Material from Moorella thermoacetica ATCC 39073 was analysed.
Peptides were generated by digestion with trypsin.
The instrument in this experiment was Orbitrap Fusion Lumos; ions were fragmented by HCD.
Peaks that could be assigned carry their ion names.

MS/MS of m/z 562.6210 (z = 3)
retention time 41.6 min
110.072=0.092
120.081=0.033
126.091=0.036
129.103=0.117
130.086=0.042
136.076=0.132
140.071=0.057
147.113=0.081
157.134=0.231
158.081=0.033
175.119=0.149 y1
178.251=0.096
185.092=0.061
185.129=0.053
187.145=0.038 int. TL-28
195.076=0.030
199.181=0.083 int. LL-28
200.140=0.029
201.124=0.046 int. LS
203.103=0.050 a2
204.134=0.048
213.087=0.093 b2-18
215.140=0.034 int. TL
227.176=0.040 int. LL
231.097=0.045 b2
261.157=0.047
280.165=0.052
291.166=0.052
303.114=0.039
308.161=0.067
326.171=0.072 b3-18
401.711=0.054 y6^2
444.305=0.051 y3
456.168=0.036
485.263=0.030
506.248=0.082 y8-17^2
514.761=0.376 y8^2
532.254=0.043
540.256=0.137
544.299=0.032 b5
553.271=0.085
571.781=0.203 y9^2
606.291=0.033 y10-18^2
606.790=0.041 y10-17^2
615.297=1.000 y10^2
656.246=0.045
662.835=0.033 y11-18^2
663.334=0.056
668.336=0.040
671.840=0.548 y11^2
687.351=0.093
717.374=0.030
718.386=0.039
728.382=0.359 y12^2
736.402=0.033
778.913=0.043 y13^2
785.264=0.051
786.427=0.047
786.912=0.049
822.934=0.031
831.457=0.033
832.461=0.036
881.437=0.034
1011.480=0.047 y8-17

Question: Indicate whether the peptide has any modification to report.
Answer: Modifications to report: none.

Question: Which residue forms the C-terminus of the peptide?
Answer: Arginine (R).

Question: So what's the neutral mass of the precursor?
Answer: 1684.841 Da, the result of (m/z minus 1.00728) times 3.

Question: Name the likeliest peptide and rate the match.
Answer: ETLLSNPEENDLRR (99%)

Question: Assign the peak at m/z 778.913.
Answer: The ion y13^2 accounts for m/z 778.913: the last 13 residues (TLLSNPEENDLRR), charge 2+.